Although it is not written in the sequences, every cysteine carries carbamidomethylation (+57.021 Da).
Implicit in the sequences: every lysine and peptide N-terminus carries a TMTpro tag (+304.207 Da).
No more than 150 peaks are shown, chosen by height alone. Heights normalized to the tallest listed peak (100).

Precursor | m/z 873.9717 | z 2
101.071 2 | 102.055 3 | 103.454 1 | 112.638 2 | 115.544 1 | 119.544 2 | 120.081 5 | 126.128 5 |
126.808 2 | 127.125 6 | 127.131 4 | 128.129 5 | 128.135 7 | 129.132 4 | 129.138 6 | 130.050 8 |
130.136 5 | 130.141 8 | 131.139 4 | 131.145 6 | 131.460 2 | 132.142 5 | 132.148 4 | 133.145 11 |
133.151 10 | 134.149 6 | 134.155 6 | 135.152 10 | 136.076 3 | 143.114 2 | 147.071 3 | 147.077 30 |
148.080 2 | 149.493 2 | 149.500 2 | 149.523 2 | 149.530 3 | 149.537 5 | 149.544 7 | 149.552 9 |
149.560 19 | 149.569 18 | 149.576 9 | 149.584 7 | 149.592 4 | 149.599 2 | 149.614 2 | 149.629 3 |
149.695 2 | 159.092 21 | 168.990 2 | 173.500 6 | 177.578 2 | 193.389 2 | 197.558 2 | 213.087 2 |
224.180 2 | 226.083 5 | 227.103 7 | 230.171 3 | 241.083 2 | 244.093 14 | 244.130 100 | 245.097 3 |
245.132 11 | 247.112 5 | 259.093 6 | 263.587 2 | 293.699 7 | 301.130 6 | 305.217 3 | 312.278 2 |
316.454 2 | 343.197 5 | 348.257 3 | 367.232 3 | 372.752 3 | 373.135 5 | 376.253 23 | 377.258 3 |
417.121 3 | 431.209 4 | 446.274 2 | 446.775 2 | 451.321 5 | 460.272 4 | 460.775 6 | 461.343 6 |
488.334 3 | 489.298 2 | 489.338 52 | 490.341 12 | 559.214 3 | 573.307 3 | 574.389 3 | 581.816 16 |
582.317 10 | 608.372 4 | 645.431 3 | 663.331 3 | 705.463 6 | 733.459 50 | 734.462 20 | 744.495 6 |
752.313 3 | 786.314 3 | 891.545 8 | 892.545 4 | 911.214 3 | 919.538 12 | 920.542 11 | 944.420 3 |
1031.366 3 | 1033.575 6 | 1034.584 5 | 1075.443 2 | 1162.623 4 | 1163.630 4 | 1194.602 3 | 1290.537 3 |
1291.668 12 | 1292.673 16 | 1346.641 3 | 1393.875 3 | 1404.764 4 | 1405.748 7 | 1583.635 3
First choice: ALPFWNEEIVPQ
Assignment confidence: 99%
Calculated mass: 1745.9313 Da
Cleavages seen: 10 of 11
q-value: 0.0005
From protein: Phosphoglycerate mutase 1 (Pgam1, Q9DBJ1)
Organism: Mus musculus
Stretches of unproven order: P3-F4
Marked peaks:
m/z 147.077: y1
m/z 244.130: y2
m/z 343.197: y3
m/z 376.253: b1
m/z 489.338: b2
m/z 733.459: b4
m/z 919.538: b5
m/z 1033.575: b6
m/z 1162.623: b7
m/z 1291.668: b8
m/z 1404.764: b9
m/z 227.103: y2-NH3
m/z 348.257: a1
m/z 461.343: a2
m/z 705.463: a4
m/z 891.545: a5
m/z 226.083: internal-NE-H2O
m/z 241.083: internal-EE-H2O
m/z 244.093: internal-NE
m/z 259.093: internal-EE
m/z 301.130: internal-WN
m/z 373.135: internal-NEE
m/z 431.209: internal-PFW
m/z 559.214: internal-WNEE
m/z 101.071: imm(Q)
m/z 102.055: imm(E)
m/z 120.081: imm(F)
m/z 159.092: imm(W)
m/z 305.217: whole tag
m/z 126.128: reporter ion
m/z 127.125: reporter ion
m/z 127.131: reporter ion
m/z 128.129: reporter ion
m/z 128.135: reporter ion
m/z 129.132: reporter ion
m/z 129.138: reporter ion
m/z 130.136: reporter ion
m/z 130.141: reporter ion
m/z 131.139: reporter ion
m/z 131.145: reporter ion
m/z 132.142: reporter ion
m/z 132.148: reporter ion
m/z 133.145: reporter ion
m/z 133.151: reporter ion
m/z 134.149: reporter ion
m/z 134.155: reporter ion
m/z 135.152: reporter ion
m/z 148.080: y1 isotope
m/z 245.097: internal-NE isotope
m/z 245.132: y2 isotope
m/z 377.258: b1 isotope
m/z 490.341: b2 isotope
m/z 734.462: b4 isotope
m/z 892.545: a5 isotope
m/z 920.542: b5 isotope
m/z 1034.584: b6 isotope
m/z 1163.630: b7 isotope
m/z 1292.673: b8 isotope

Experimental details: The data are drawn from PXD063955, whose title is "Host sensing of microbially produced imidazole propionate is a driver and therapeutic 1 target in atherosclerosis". Material from Mus musculus was analysed. The peptides come from proteins digested with trypsin. The fragmentation method was HCD, and the measurements were made on Orbitrap Fusion.